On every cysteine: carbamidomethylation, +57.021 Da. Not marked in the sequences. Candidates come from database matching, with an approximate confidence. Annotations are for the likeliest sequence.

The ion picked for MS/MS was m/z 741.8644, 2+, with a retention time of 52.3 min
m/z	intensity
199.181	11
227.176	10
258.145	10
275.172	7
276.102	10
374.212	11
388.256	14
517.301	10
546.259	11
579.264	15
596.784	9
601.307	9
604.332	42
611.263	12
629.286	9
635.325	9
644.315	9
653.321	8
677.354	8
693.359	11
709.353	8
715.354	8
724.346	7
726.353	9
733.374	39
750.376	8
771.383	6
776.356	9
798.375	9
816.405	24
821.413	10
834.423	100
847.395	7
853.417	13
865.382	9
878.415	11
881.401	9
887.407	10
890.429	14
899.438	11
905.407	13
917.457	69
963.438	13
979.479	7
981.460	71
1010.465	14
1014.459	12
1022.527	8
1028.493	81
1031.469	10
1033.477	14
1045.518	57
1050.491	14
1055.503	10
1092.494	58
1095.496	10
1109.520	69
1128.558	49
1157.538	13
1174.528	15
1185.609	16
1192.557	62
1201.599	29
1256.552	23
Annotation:
* 199.181 = a2
* 227.176 = b2
* 258.145 = y2-17
* 275.172 = y2
* 276.102 = int. M(ox)Q
* 374.212 = b3
* 388.256 = y3
* 517.301 = y4
* 546.259 = y9-18^2+
* 604.332 = y5
* 733.374 = y6
* 816.405 = y7-18
* 834.423 = y7
* 917.457 = y8-64
* 981.460 = y8
* 1031.469 = b9-64
* 1045.518 = y9-64
* 1092.494 = y9-17
* 1109.520 = y9
* 1192.557 = y10-64
* 1256.552 = y10
Matches: {"LLM(ox)QM(ox)TESELQK": 0.99}
Modifications: oxidation on M3 and oxidation on M5 | Molecular formula: C61H107N15O23S2 | Error: +2.5 ppm | Matched intensity: 55% | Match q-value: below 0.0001 | Protein match: Pyrophosphate--fructose 6-phosphate 1-phosphotransferase (BN1205_067980, B9Q857) | Location: 439-450 | Organism: Toxoplasma gondii

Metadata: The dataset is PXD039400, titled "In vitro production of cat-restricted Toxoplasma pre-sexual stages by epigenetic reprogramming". Species listed for the study: Homo sapiens and Toxoplasma gondii RH. Recorded for this sample: strain: RH AP2XII-1 mAID / AP2XI-2 mAID; material: infected human foreskin fibroblast cells; genotype: AP2XII-1 and AP2XI-2 conditional double knockdown (auxin-inducible degron); treatment: indole-3-acetic acid (AP2 depletion); time: 48 h; medium: DMEM with 10% fetal bovine serum. The digesting enzyme was trypsin. Spectrometer: Q Exactive HF.